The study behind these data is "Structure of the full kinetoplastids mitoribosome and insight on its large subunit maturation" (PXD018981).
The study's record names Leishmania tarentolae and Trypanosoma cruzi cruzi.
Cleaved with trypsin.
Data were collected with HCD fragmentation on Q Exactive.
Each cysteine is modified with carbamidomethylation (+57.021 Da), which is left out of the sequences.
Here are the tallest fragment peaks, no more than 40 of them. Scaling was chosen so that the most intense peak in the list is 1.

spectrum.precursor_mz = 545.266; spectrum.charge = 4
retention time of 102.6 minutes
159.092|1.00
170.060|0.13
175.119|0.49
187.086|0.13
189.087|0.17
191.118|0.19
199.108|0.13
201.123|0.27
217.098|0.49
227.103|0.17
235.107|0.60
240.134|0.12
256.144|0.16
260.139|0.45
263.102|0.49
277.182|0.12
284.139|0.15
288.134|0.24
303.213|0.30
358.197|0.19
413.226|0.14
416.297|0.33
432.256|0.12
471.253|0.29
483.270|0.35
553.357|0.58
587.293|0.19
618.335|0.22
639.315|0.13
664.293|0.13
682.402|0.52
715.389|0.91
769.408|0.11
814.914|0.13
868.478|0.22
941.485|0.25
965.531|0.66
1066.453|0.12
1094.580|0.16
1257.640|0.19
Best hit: FDTWNEKYEPWEHLKR, 0.99
Modifications: none | Molecular formula: C102H140N26O28 | Bond coverage: 11 of 15 | From protein: Uncharacterized protein (LtaPh_1500700, A0A640KBX9) | Position in protein: 21-36 | Protein's organism: Leishmania tarentolae | Precursor neutral mass: 2177.035 Da
Marked peaks: 175.119 y1 +R; 303.213 y2 +K; 416.297 y3 +L; 553.357 y4 +H; 277.182 y4++; 682.402 y5 +E; 868.478 y6 +W; 965.531 y7 +P; 483.270 y7++; 1094.580 y8 +E; 1257.640 y9 +Y; 814.914 y12++ +NEK; 639.315 y14+++ +TW; 263.102 b2 +FD; 1066.453 b8-H2O; 235.107 a2; 199.108 internal EP-CO; 227.103 internal EP; 256.144 internal PW-CO; 260.139 internal TW-CO; 284.139 internal PW; 288.134 internal TW; 159.092 Imm-W